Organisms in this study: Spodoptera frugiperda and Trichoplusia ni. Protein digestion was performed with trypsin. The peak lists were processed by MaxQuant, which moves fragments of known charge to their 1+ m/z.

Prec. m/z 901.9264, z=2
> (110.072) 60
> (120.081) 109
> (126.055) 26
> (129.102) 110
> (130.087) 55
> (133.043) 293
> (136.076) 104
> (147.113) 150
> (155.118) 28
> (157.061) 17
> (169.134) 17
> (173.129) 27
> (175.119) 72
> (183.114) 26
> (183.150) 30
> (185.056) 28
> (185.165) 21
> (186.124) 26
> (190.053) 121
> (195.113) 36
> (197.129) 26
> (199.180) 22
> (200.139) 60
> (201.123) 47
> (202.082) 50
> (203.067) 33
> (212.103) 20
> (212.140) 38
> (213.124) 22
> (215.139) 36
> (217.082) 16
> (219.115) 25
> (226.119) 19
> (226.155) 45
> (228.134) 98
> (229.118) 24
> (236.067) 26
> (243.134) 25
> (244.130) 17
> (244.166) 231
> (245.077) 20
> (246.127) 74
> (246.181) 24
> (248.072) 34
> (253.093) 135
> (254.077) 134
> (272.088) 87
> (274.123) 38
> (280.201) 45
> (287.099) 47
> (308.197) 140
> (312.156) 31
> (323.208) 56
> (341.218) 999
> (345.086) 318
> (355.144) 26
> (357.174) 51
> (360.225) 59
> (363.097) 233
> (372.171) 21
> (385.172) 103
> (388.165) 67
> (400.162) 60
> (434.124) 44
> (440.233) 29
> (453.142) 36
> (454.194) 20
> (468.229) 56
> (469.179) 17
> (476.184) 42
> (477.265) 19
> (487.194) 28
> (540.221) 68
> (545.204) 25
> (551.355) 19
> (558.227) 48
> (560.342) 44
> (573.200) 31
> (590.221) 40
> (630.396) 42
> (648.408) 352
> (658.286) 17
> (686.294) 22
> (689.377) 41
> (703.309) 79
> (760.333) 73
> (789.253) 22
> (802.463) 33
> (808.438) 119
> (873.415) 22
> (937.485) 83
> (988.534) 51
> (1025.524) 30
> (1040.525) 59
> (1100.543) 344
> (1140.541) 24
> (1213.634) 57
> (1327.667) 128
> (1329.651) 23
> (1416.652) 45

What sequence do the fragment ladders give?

The precursor, m/z 901.9264 with charge state 2+, has neutral mass 1801.838 Da.

The y-ion series, read from the C-terminus, with a start of 19.018 (water plus a proton):
y1 147.113: +128.095 = K
y2 244.166: +97.053 = P
y3 341.218: +97.052 = P
y5 551.355: +210.137 = tentatively L/I + P, order unknown
y6 648.408: +97.053 = P
y7 808.438: +160.030 = C(+57.02)
y8 937.485: +129.047 = E
y9 1100.543: +163.058 = Y
y10 1213.634: +113.091 = L/I
y11 1327.667: +114.033 = N
Gap between the last y ion and the whole peptide (MH+): 475.18 = an unassigned stretch

b series, read from the N-terminus, starting from a proton (1.007):
b2 203.067: +202.060 = tentatively A + M, or D + S, order unknown
b3 363.097: +160.030 = C(+57.02)
b4 476.184: +113.087 = L/I
b5 590.221: +114.037 = N
b6 703.309: +113.088 = L/I

Partial sequence: [202.060 Da]C[+57.0215]LNLYEC[+57.0215]P[210.137 Da]PPK. Mass does not tell L from I, so L stands for either.

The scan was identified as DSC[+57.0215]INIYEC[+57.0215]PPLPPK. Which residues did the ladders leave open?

202.060 = DS (calculated 202.059)
210.137 = PL (calculated 210.137)
The whole peptide comes to 1801.838 Da, against 1801.838 measured.

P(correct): 0.99
Fragment matches:
341.218  y(3)
648.408  y(6)
1100.543  y(9)
345.086  b(3)-18
133.043  C(cam) immonium
363.097  b(3)
244.166  y(2)
147.113  y(1)
308.197  internal PPL
1327.667  y(11)
808.438  y(7)
129.102  y(1)-18
136.076  Y immonium
228.134  internal IN
937.485  y(8)
703.309  b(6)
246.127  internal C[+57.0215]I-28
388.165  internal C[+57.0215]IN
200.139  internal IN-28
1213.634  y(10)
468.229  internal C[+57.0215]PPL
323.208  y(3)-18
130.087  y(1)-17
226.155  y(2)-18
476.184  b(4)
590.221  b(5)
274.123  internal C[+57.0215]I
195.113  internal PP
453.142  internal YEC[+57.0215]
248.072  internal SC[+57.0215]
203.067  b(2)
573.200  b(5)-17
185.056  b(2)-18
355.144  internal C[+57.0215]PP
551.355  y(5)